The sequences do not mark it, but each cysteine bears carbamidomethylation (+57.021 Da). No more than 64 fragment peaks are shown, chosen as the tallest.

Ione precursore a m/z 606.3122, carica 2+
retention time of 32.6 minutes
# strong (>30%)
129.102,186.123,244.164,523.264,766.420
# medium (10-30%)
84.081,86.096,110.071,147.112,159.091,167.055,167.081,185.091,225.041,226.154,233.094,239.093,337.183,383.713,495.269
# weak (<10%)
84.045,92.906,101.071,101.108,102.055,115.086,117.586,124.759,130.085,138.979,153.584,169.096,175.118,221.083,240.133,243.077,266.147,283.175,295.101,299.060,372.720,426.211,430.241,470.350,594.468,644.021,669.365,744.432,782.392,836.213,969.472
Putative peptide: EMGKPPAAWPK
Probability: 99%
Modified residues: none; Elemental formula: C56H86N14O14S; Monoisotopic mass: 1210.6169 Da; Intensity explained: 58%; Backbone bonds with an ion: 5 of 10; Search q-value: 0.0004; Protein: Elongation factor Ts (tsf, A0A0K2GC36); Measured neutral mass: 1210.610 Da; Order taken from the database: E1-K4, P6-A8
Identified fragments: y1-H2O at 129.102; y7 at 766.420; y2 at 244.164; internal PPAAW at 523.264; immonium K-NH3 at 84.081; a2 at 233.094; y7++ at 383.713; internal PPAA at 337.183; y2-H2O at 226.154; y1 at 147.112; immonium W at 159.091; y3 at 430.241; y1-NH3 at 130.085; b2-H2O at 243.077; internal PPA at 266.147; y6 at 669.365; a1 at 102.055; internal PAA at 240.133; internal PAAW at 426.211; immonium E-H2O at 84.045; internal GKP at 283.175; immonium K at 101.108

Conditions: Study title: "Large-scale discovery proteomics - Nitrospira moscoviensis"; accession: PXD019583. This one is from Nitrospira moscoviensis. The sample: run type: fraction series; strain: M-1; genome: NZ_CP011801.1; material: cells; medium: NOB mineral salts medium with nitrite; setting: membrane bioreactor, steady state; extract: soluble protein fraction, high pH reversed-phase fractionated; fraction: high pH fraction 4. The proteins underwent trypsin digestion. Data acquired on Q Exactive.